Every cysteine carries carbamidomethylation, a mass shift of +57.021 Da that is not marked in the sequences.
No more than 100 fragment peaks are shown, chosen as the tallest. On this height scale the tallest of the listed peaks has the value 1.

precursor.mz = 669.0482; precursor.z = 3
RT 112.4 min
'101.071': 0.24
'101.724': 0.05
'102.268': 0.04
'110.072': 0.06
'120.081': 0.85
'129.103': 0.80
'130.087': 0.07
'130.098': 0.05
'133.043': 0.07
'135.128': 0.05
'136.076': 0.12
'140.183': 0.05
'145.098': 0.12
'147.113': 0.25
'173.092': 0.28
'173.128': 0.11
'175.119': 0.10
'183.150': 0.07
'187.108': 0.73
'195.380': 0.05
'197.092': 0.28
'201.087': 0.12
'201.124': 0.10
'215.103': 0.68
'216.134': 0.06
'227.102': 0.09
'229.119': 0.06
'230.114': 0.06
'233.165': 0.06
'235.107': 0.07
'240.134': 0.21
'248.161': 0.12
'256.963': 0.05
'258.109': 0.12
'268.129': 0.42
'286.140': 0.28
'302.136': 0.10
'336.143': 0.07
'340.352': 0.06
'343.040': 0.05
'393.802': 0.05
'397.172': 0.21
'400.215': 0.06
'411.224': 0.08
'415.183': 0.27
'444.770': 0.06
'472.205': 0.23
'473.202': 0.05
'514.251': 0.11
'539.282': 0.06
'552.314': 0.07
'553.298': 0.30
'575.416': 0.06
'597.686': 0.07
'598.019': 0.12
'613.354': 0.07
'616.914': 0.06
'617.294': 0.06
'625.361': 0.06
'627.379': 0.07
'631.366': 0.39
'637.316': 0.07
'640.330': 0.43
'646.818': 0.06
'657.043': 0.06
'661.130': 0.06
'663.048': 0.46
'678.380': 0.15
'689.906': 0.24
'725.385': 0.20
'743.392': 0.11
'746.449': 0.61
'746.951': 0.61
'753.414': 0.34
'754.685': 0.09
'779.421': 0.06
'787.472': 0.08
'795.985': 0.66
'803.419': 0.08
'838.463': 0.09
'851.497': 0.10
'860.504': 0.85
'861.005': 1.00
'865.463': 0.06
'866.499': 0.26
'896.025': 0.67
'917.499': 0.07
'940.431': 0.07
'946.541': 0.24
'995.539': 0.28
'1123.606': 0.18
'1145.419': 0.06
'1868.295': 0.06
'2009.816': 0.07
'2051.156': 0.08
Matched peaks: 147.113 (y(1)), 248.161 (y(2)), 725.385 (y(6)), 838.463 (y(7)), 689.906 (y(12)++), 746.449 (y(13)++), 795.985 (y(14)++), 860.504 (y(15)++), 896.025 (y(16)++), 597.686 (y(16)+++), 946.541 (y(17)++), 631.366 (y(17)+++), 215.103 (b(2)), 286.140 (b(3)), 415.183 (b(4)), 514.251 (b(5)), 129.103 (y(1)-H2O), 130.087 (y(1)-NH3), 411.224 (y(7)-NH3++), 787.472 (y(14)-NH3++), 851.497 (y(15)-H2O++), 197.092 (b(2)-H2O), 268.129 (b(3)-H2O), 397.172 (b(4)-H2O), 187.108 (a(2)), 663.048 (parent-H2O+++), 145.098 (internal TA-CO), 173.092 (internal TA), 201.087 (internal AE), 201.124 (internal EV-CO), 229.119 (internal EV), 302.136 (internal TAE), 136.076 (imm Y), 598.019 (y(16)+++ isotope), 746.951 (y(13)++ isotope), 861.005 (y(15)++ isotope)
Assignment: [+42.0106]-ATAEVLNIGKKLYEGKTK (confidence 99%)
Modified residues: acetylation on the N-terminus | Molecular formula: C90H153N23O28 | Precursor error: -1.4 ppm | Cleavages seen: 10 of 17 | Protein's organism: Homo sapiens | Order not shown by the fragments: N7-K11, Y13-K16

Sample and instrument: The origin of the sample is Homo sapiens. Experimental condition: strain: K562; material: cytoplasmic fraction; extract: total protein; method: nanoLC-MS/MS Q Exactive Plus, data-dependent; fraction: unfractionated. The protease here was trypsin. Fragmentation mode: HCD.